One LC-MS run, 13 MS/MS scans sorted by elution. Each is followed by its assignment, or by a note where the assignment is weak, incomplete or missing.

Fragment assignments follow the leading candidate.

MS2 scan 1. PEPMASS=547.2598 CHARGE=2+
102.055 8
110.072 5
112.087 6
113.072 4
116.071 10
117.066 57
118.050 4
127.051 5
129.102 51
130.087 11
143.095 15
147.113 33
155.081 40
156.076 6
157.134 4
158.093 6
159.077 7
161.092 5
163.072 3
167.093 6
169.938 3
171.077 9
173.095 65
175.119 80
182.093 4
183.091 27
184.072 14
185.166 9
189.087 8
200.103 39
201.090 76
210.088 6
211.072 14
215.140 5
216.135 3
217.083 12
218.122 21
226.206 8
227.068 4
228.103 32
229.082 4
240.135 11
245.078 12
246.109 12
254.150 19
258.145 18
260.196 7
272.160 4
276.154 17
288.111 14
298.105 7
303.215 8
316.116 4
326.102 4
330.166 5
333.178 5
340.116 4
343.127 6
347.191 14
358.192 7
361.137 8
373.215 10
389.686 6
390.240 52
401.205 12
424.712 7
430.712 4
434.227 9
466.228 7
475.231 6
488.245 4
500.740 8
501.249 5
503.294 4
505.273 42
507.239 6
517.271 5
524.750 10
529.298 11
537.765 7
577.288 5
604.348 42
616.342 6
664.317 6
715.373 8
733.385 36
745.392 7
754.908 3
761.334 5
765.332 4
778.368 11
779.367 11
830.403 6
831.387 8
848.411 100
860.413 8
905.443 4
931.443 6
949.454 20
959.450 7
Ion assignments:
- imm. E, 102.055
- imm. R-NH3, 112.087
- a1, 117.066
- y1-NH3, 158.093
- y1, 175.119
- b2, 246.109
- y2, 303.215
- b3-H2O, 343.127
- y6-H2O++, 358.192
- b3, 361.137
- y3-NH3, 373.215
- y3, 390.240
- y7++, 424.712
- y8-H2O++, 466.228
- y8++, 475.231
- y4-NH3, 488.245
- y4, 505.273
- y5, 604.348
- y6-H2O, 715.373
- y6, 733.385
- y7-H2O, 830.403
- y7-NH3, 831.387
- y7, 848.411
- y8-H2O, 931.443
- y8, 949.454
Match: [Carbamidomethyl]-STDEVDSKR
How sure: good, 85%
Next best: another sequence or form (speculative, 15%)
Chemical formula: C42H72N14O20 | Theoretical neutral mass: 1092.5047 Da | Mass error: +0.3 ppm | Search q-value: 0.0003

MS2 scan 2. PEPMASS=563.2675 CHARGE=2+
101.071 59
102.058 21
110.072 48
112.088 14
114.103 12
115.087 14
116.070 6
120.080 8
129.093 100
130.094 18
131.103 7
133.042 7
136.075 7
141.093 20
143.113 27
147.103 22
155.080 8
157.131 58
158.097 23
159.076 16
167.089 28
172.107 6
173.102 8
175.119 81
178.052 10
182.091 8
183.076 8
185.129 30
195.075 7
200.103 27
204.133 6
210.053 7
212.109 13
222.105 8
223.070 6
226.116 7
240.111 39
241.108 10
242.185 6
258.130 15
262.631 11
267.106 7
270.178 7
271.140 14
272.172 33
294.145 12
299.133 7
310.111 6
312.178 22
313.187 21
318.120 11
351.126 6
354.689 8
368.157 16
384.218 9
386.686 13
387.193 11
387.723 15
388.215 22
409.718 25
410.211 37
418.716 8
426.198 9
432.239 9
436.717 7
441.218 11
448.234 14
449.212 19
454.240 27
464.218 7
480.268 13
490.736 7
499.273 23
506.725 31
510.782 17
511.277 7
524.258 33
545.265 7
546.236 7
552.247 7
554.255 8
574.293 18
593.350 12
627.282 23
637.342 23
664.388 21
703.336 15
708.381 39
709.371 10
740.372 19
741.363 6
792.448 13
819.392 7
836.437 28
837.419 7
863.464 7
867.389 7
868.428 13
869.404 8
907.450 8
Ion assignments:
- imm. Q, 101.071
- imm. H, 110.072
- imm. R-NH3, 112.088
- y1, 175.119
- y2, 312.178
- b3-H2O, 368.157
- y6-NH3++, 426.198
- y3, 441.218
- parent-H2O++, 554.255
- y4, 627.282
- y5, 740.372
- y6, 868.428
Match: EQQIE[Carbamidomethyl]EHR
How sure: speculative, 35%
Next best: another sequence or form (fair, 65%)

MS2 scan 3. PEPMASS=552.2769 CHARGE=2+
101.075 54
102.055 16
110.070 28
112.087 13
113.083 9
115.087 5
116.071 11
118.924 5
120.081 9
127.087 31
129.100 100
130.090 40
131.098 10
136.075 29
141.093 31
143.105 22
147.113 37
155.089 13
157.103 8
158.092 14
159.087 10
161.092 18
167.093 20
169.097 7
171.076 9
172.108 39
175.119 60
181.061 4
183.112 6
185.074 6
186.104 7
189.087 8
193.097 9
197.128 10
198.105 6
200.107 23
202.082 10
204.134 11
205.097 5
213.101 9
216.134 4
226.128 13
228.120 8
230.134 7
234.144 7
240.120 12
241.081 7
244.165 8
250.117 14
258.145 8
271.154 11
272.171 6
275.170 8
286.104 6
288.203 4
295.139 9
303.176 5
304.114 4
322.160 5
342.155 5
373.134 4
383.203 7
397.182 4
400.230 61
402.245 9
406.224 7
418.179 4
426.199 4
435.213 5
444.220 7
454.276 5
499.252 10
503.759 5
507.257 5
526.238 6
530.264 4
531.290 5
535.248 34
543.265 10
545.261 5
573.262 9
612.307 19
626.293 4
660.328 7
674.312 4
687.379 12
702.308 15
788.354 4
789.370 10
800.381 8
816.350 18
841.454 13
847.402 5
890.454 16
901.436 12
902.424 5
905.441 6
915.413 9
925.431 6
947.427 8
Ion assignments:
- imm. E, 102.055
- imm. R-NH3, 112.087
- y1-NH3, 158.092
- y1, 175.119
- y2, 288.203
- y5-NH3++, 322.160
- y3, 402.245
- b3, 444.220
- y4, 531.290
- parent-H2O++, 543.265
- b4, 573.262
- y5, 660.328
- a5, 674.312
- b5, 702.308
- a6, 788.354
- b6, 816.350
- y7, 947.427
Match: RTE[Carbamidomethyl]EENLR
How sure: speculative, 35%
Next best: another sequence or form (fair, 65%)

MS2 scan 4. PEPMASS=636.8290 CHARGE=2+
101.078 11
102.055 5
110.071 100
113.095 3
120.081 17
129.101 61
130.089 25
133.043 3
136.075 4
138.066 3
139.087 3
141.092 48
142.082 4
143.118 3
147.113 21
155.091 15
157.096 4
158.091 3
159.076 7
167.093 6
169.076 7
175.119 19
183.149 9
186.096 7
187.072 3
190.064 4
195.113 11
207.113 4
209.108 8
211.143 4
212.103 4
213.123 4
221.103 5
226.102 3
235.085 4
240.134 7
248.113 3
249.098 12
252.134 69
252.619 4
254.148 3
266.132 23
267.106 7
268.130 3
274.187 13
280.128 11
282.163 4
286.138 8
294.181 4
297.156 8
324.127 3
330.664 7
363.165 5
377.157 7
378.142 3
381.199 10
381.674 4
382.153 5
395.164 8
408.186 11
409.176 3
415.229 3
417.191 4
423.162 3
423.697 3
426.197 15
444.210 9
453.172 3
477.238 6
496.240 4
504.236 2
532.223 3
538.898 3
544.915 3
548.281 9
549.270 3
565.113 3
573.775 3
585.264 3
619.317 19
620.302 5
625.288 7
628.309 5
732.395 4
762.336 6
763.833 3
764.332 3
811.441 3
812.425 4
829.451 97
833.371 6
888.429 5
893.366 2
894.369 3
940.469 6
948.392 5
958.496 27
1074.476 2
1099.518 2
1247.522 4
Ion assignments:
- imm. E, 102.055
- y1-NH3, 158.091
- a1, 159.076
- y1, 175.119
- y5-NH3++, 266.132
- b2-H2O, 297.156
- y8++, 415.229
- b3-H2O, 426.197
- b3, 444.210
- y4, 477.238
- y5, 548.281
- y6, 619.317
- parent-NH3++, 628.309
- y7, 732.395
- y8-H2O, 811.441
- y8-NH3, 812.425
- y8, 829.451
- y9-H2O, 940.469
- y9, 958.496
Match: E[Carbamidomethyl]KEPIAASTNR
How sure: tentative, 40%
Next best: [Carbamidomethyl]-EKEPIAASTNR (speculative, 25%); EK[Carbamidomethyl]EPIAASTNR (speculative, 25%)
These differ only in where the modification sits.

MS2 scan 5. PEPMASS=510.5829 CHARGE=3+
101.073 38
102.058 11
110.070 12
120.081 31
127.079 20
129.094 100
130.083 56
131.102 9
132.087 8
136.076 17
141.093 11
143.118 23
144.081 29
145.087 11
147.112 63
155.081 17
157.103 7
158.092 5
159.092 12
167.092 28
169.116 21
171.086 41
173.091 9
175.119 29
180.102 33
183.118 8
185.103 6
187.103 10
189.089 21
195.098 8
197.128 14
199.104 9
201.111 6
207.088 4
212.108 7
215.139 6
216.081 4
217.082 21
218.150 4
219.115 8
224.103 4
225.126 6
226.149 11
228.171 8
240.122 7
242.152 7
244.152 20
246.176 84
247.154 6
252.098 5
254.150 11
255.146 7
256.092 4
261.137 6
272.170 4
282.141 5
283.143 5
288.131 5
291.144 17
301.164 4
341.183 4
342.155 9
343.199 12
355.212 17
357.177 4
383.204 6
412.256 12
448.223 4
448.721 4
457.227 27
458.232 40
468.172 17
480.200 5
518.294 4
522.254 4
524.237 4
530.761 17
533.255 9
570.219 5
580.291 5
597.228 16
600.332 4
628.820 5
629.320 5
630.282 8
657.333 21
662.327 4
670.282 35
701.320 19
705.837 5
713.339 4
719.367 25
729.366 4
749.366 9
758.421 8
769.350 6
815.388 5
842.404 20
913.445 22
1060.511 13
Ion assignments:
- imm. H, 110.070
- imm. F, 120.081
- y1-NH3, 158.092
- y1, 175.119
- a2, 189.089
- b2, 217.082
- b3-H2O, 256.092
- y7-H2O++, 448.223
- y7-H2O++ iso1, 448.721
- y7++, 457.227
- y4, 518.294
- y8-NH3++, 522.254
- y8++, 530.761
- y9++, 580.291
- y10++, 628.820
- y10++ iso1, 629.320
- y11++, 657.333
- y12-H2O++, 705.837
- y6, 719.367
- y7, 913.445
- y8, 1060.511
Match: TDGPVFH[Carbamidomethyl]SNTLER
How sure: good, 90%
Chemical formula: C65H100N20O23 | Theoretical neutral mass: 1528.7270 Da | Mass error: -0.1 ppm | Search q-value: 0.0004

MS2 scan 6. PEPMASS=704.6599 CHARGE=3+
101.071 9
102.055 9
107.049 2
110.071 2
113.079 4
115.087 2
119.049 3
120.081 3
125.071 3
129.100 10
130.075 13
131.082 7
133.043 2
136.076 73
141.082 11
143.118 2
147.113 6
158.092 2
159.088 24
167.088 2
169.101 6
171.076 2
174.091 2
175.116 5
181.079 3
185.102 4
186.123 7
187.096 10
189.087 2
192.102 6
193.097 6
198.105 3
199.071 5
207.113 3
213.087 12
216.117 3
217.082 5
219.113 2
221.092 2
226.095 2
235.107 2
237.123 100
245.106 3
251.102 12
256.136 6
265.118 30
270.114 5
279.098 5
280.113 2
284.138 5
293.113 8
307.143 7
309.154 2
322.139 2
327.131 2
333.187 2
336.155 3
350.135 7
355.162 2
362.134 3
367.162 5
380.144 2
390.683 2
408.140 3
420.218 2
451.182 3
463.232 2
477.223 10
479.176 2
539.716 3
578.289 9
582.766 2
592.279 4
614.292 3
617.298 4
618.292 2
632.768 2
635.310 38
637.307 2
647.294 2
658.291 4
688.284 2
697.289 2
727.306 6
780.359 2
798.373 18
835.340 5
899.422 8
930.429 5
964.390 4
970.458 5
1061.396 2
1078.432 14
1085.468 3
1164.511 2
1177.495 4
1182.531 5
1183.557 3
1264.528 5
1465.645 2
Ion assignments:
- a1, 101.071
- imm. E, 102.055
- imm. Y, 136.076
- y1-NH3, 158.092
- y1, 175.116
- y7-H2O++, 309.154
- int. TYG, 322.139
- b3-H2O, 327.131
- y3, 333.187
- int. ATY, 336.155
- y8-H2O++, 390.683
- y4, 420.218
- int. DATY, 451.182
- y10-NH3++, 477.223
- y6, 578.289
- y12-H2O++, 582.766
- y7-H2O, 617.298
- y7-NH3, 618.292
- y7, 635.310
- b6, 647.294
- y8-H2O, 780.359
- y8, 798.373
- y9, 899.422
- b8, 930.429
- y10, 970.458
- y11, 1085.468
- y12-H2O, 1164.511
- y12, 1182.531
- y14, 1465.645
Match: [Carbamidomethyl]-ASESSKPWPDATYGTGSASR
How sure: fair, 70%
Next best: another sequence or form (speculative, 30%)

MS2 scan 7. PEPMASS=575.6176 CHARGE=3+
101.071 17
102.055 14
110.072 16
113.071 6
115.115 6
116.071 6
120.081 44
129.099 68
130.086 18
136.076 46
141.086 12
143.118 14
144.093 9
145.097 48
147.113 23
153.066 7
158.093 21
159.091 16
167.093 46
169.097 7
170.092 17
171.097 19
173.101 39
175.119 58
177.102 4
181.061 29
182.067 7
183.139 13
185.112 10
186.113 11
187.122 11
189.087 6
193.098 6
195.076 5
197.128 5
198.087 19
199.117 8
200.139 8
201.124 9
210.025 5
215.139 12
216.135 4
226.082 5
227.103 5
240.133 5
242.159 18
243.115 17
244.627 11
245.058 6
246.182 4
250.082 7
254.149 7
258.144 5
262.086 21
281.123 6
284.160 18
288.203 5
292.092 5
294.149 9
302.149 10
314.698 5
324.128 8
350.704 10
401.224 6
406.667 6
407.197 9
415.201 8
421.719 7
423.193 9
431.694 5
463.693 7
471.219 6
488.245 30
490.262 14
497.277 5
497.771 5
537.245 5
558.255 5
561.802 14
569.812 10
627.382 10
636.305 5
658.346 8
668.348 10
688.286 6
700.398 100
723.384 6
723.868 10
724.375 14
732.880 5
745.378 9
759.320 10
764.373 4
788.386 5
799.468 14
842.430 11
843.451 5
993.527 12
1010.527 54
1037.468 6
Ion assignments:
- imm. Q, 101.071
- imm. E, 102.055
- imm. H, 110.072
- y1-NH3, 158.093
- y1, 175.119
- b2-CH4SO, 198.087
- b2-NH3, 245.058
- b2, 262.086
- y6++, 350.704
- b7++, 463.693
- int. QNVE, 471.219
- y4, 490.262
- y8++, 497.277
- int. NVEH[Carbamidomethyl], 537.245
- y9++, 561.802
- y11++, 668.348
- y6, 700.398
- y12-H2O++, 723.384
- y12-NH3++, 723.868
- y12-NH3++ iso1, 724.375
- y7, 799.468
Match: NM[Oxidation]QNVEH[Carbamidomethyl]VPLSLDR
How sure: fair, 75%
Next best: another sequence or form (speculative, 25%)

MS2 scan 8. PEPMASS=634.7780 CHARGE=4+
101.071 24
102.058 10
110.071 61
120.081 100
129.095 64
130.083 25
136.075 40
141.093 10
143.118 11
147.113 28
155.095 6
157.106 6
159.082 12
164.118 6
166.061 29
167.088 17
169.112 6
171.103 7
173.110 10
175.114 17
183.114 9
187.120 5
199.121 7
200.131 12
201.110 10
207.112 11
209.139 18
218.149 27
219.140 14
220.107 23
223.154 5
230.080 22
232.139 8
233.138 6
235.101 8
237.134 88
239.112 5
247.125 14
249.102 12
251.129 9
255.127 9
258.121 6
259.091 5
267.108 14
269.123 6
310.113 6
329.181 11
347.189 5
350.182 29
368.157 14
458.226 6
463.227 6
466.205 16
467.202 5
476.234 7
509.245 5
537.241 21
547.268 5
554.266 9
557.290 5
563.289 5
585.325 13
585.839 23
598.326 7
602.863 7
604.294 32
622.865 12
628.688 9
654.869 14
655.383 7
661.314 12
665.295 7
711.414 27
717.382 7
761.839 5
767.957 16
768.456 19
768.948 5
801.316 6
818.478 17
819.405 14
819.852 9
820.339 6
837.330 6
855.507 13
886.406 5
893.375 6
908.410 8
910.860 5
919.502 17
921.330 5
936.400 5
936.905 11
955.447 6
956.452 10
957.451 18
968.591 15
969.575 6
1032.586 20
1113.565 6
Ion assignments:
- imm. Q, 101.071
- imm. H, 110.071
- imm. F, 120.081
- imm. Y, 136.075
- y1, 147.113
- b3-H2O++, 167.088
- a2, 209.139
- y2, 218.149
- b2, 237.134
- b5++, 269.123
- y3-H2O, 329.181
- y3, 347.189
- y7-H2O++, 350.182
- b7-NH3++, 368.157
- y4-H2O, 458.226
- b4, 466.205
- y4, 476.234
- a5, 509.245
- b5, 537.241
- y5, 547.268
- y6, 604.294
- b6, 665.295
- y7, 717.382
- y13++, 761.839
- b13++, 801.316
- y16++, 936.400
- y16++ iso1, 936.905
Match: VHNDAQSFDYDH[Carbamidomethyl]DAFLGAEEAK
How sure: fair, 70%
Next best: VHNDAQSFDYDHD[Carbamidomethyl]AFLGAEEAK (speculative, 10%); VHNDAQSFDYD[Carbamidomethyl]HDAFLGAEEAK (speculative, 5%)
These differ only in where the modification sits.

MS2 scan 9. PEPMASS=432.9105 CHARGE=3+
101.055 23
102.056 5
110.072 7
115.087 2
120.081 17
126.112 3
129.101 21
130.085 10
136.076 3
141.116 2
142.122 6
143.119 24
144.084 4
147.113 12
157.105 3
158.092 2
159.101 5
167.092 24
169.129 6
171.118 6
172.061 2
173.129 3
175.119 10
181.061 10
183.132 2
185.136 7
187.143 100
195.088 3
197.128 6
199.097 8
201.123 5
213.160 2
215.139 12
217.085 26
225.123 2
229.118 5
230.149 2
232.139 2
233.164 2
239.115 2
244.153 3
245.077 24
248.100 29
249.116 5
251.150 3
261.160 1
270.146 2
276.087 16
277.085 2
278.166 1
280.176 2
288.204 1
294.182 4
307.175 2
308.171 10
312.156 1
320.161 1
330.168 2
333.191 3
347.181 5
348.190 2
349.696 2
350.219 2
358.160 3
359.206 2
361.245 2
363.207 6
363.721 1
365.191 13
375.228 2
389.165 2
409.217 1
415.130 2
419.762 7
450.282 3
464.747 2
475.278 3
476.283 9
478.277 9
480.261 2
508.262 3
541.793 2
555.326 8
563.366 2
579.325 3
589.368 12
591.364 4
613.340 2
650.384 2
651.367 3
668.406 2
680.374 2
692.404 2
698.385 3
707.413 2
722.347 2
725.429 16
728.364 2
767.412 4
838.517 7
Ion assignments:
- imm. E, 102.056
- imm. H, 110.072
- y1-H2O, 129.101
- y1-NH3, 130.085
- y1, 147.113
- a2, 187.143
- b2-H2O, 197.128
- b2, 215.139
- y2-H2O, 230.149
- y4++, 278.166
- b3-H2O, 312.156
- b3, 330.168
- int. LDE, 358.160
- y3, 361.245
- int. GIH[Carbamidomethyl], 365.191
- int. H[Carbamidomethyl]LT, 409.217
- y7++, 419.762
- y8-H2O++, 475.278
- int. LGIH[Carbamidomethyl], 478.277
- y9++, 541.793
- y4, 555.326
- y5, 668.406
- y6-H2O, 707.413
- y6, 725.429
- y7, 838.517
Match: TLDELGIH[Carbamidomethyl]LTK
How sure: good, 90%
Chemical formula: C57H97N15O19 | Theoretical neutral mass: 1295.7085 Da | Mass error: +0.9 ppm | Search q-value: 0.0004

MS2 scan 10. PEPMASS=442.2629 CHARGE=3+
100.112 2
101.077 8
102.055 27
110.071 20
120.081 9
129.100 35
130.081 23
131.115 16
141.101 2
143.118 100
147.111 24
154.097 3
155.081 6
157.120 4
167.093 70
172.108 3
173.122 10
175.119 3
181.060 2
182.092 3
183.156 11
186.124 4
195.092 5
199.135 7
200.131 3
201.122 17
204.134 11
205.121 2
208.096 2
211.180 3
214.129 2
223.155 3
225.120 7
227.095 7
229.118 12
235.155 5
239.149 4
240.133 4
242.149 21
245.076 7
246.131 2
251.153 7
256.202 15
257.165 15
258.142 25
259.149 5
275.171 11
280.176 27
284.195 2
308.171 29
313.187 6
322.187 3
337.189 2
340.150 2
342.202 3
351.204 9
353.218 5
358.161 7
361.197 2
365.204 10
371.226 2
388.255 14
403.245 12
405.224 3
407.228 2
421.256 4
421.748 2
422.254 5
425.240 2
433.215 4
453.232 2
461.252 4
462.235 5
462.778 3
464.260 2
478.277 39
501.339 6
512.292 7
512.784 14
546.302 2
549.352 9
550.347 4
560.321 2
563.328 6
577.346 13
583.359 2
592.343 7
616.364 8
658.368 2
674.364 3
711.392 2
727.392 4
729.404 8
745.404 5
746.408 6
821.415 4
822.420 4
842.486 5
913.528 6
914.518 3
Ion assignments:
- imm. H, 110.071
- imm. F, 120.081
- a1, 143.118
- y1, 147.111
- y2-H2O, 186.124
- y2, 204.134
- y4++, 240.133
- a2, 256.202
- b2, 284.195
- int. LQA, 313.187
- int. ALH, 322.187
- y3, 351.204
- y6++, 365.204
- y7++, 421.748
- y4-H2O, 461.252
- y4-NH3, 462.235
- y9-NH3++, 512.784
- y5, 592.343
- y6, 729.404
- y7, 842.486
- y8, 913.528
Match: [Carbamidomethyl]-ILQALHLQFGK
How sure: fair, 70%
Next best: another sequence or form (speculative, 30%)

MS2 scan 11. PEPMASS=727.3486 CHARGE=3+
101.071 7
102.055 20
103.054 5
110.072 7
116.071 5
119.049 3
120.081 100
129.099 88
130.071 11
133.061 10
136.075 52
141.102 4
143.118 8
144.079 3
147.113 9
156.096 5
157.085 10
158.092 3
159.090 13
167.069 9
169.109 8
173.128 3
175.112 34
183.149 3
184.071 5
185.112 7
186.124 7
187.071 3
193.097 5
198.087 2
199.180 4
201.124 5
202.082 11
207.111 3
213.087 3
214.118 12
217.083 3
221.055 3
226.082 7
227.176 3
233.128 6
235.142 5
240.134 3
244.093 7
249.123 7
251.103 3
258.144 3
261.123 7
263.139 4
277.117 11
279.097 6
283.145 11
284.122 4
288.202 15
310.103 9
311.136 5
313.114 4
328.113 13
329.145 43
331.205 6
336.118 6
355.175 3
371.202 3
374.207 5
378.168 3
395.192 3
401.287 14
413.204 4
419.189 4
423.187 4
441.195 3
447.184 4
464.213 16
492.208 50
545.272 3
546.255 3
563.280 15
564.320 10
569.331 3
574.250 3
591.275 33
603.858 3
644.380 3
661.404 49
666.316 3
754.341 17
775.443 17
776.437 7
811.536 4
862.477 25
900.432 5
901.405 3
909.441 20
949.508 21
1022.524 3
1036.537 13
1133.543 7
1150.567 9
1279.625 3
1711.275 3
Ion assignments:
- imm. E, 102.055
- imm. F, 120.081
- imm. Y, 136.075
- y1-NH3, 158.092
- int. NS-H2O, 184.071
- a2, 186.124
- int. LI-CO, 199.180
- int. NS, 202.082
- b2, 214.118
- int. EN-H2O, 226.082
- int. LI, 227.176
- int. PY-CO, 233.128
- int. YV-CO, 235.142
- int. EN, 244.093
- int. FE-CO, 249.123
- int. DY-CO, 251.103
- int. PY, 261.123
- int. YV, 263.139
- int. FE, 277.117
- int. DY, 279.097
- y2, 288.202
- b3-H2O, 311.136
- b3, 329.145
- y5++, 331.205
- int. GDY, 336.118
- int. PYL, 374.207
- y3, 401.287
- a4, 464.213
- b4, 492.208
- a5, 563.280
- b5, 591.275
- y5-NH3, 644.380
- y5, 661.404
- b6, 754.341
- y6, 775.443
- y7, 862.477
- b7, 901.405
- y8, 949.508
- y9, 1036.537
- y11, 1279.625
Match: [Carbamidomethyl]-VGDYVYFENSSSNPYLIR
How sure: fair, 75%
Next best: another sequence or form (speculative, 25%)

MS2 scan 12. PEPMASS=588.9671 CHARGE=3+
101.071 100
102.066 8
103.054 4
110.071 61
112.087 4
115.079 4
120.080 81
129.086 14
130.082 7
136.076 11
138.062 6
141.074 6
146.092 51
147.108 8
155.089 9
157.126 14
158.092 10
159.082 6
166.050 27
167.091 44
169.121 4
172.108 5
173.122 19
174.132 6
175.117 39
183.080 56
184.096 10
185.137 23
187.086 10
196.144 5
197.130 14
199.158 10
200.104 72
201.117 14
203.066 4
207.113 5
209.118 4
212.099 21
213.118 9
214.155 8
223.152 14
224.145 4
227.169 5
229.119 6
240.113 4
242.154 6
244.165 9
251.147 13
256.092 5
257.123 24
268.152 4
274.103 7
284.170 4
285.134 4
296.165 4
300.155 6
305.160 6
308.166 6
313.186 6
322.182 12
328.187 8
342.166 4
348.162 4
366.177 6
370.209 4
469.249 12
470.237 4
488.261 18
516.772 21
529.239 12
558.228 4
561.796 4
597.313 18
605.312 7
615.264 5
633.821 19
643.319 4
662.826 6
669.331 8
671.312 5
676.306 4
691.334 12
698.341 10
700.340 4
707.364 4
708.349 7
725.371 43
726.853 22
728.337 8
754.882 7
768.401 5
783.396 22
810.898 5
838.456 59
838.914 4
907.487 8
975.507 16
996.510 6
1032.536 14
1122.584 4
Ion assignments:
- imm. Q, 101.071
- imm. H, 110.071
- imm. R-NH3, 112.087
- imm. F, 120.080
- y1-NH3, 158.092
- a2, 172.108
- y1, 175.117
- b2, 200.104
- int. QQ, 257.123
- int. FH, 285.134
- y2-NH3, 305.160
- b3, 313.186
- int. LQQ, 370.209
- y3, 469.249
- y7++, 488.261
- y8++, 561.796
- y4, 597.313
- y9++, 605.312
- y10++, 691.334
- y5-NH3, 708.349
- y5, 725.371
- y11++, 726.853
- y12++, 783.396
- y6, 838.456
- y13-NH3++, 838.914
- y7, 975.507
- y8, 1122.584
Match: AQLAD[Carbamidomethyl]SFHLQQFFR
How sure: speculative, 35%
Next best: AQLADSFH[Carbamidomethyl]LQQFFR (speculative, 30%); [Carbamidomethyl]-AQLADSFHLQQFFR (speculative, 5%); another sequence or form (speculative, 30%)
These differ only in where the modification sits.

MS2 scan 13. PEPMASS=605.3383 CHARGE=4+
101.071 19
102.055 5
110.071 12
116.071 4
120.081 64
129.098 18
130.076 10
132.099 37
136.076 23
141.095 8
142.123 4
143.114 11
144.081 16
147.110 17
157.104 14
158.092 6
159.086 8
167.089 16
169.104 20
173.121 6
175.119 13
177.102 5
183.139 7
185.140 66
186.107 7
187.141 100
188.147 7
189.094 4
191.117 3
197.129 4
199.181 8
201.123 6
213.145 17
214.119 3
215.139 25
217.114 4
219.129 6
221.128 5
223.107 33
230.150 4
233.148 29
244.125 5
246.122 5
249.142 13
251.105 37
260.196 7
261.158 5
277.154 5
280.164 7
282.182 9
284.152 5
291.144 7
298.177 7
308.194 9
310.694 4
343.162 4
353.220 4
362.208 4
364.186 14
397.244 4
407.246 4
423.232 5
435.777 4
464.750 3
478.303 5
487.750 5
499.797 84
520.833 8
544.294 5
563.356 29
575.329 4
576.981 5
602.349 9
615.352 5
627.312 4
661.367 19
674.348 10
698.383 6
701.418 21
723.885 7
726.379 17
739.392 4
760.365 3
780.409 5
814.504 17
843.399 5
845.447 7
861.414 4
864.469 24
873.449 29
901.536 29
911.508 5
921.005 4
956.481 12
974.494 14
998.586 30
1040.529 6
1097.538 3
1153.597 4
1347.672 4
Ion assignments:
- imm. Q, 101.071
- imm. E, 102.055
- imm. H, 110.071
- imm. F, 120.081
- imm. Y, 136.076
- y1-NH3, 158.092
- y1, 175.119
- a2, 187.141
- b2-H2O, 197.129
- b2, 215.139
- int. LPA, 282.182
- int. LSY, 364.186
- y13+++, 544.294
- int. PAIVH[Carbamidomethyl], 575.329
- y5, 661.367
- y10++, 674.348
- y11++, 723.885
- y14++, 864.469
- y15++, 921.005
- y8, 1040.529
- y9, 1153.597
- y10, 1347.672
Match: TLSYLLPAIVH[Carbamidomethyl]INHQPFLER
How sure: fair, 70%
Next best: another sequence or form (speculative, 30%)

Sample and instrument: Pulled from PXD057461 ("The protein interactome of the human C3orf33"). Source species: Homo sapiens. The study maps the protein interaction partners of the poorly characterised human protein C3orf33. U2OS cells stably expressing C3orf33 with an N-terminal or C-terminal 3xFlag tag were used for anti-Flag affinity purification followed by mass spectrometry. RIPA/IP buffer lysis, anti-Flag M2 magnetic bead pull-down, 3xFlag peptide elution, reduction, alkylation, trypsin digestion, C18 desalting; LC-MS/MS on Q Exactive. Recorded for this sample: strain: U2OS; material: cells; genotype: stable expression of 3xFlag-tagged C3orf33; treatment: anti-Flag affinity purification; medium: DMEM high glucose with 10% FBS; extract: anti-Flag bead eluate (3xFlag peptide competition). Proteins were cut into peptides with trypsin. The instrument used was Q Exactive.